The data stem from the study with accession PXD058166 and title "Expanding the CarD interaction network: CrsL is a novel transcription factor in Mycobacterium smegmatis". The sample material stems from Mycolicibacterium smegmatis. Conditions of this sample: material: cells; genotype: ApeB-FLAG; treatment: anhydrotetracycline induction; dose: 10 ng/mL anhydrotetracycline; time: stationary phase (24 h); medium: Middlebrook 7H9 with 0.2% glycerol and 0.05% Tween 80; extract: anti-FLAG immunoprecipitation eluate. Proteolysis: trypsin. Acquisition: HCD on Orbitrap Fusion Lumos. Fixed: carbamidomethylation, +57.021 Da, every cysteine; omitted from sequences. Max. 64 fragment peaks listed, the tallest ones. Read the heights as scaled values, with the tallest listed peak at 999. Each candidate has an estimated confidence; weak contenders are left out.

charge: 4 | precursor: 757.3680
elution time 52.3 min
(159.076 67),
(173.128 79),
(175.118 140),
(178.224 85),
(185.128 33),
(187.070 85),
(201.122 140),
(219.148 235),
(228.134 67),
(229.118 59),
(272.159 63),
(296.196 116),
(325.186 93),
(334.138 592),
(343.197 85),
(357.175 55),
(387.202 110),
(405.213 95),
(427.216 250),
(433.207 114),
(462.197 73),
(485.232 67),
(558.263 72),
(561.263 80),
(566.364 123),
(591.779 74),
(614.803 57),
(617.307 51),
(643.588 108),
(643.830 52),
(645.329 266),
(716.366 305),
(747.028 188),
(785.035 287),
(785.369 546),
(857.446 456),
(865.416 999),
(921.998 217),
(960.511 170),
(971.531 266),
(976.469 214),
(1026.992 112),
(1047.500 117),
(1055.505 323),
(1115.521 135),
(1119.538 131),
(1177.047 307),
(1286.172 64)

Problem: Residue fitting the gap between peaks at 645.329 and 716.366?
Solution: The two peaks differ by 71.037; this matches alanine (A), residue mass 71.037.

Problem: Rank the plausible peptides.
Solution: ADFVGAIDQGTTSTRFMIFDHAGNEVAR, probability 99%

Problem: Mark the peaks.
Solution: 159.076 (a2), 175.118 (y1), 185.128 (internal AI), 187.070 (b2), 201.122 (internal ID-CO), 228.134 (internal VGA), 229.118 (internal ID), 334.138 (b3), 357.175 (internal IDQ), 405.213 (a4), 427.216 (y8^2+), 433.207 (b4), 558.263 (y10^2+), 561.263 (b6), 614.803 (y11^2+), 645.329 (y6), 716.366 (y7), 785.035 (y21^3+), 785.369 (y21^3+ isotope), 865.416 (y24^3+), 976.469 (y17^2+), 1026.992 (y18^2+), 1055.505 (y19^2+), 1115.521 (y10), 1119.538 (y20^2+), 1177.047 (y21^2+)

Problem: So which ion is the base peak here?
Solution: You are looking at y24^3+ at m/z 865.416, which corresponds to the last 24 residues (GAIDQGTTSTRFMIFDHAGNEVAR), charge 3+.

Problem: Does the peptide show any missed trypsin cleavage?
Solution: 1 missed, following R15.

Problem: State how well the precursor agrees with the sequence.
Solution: Calc. m/z 757.3661, error +2.5 ppm.

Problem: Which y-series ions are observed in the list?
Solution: y1, y6, y7, y8, y10, y11, y17, y18, y19, y20, y21 and y24.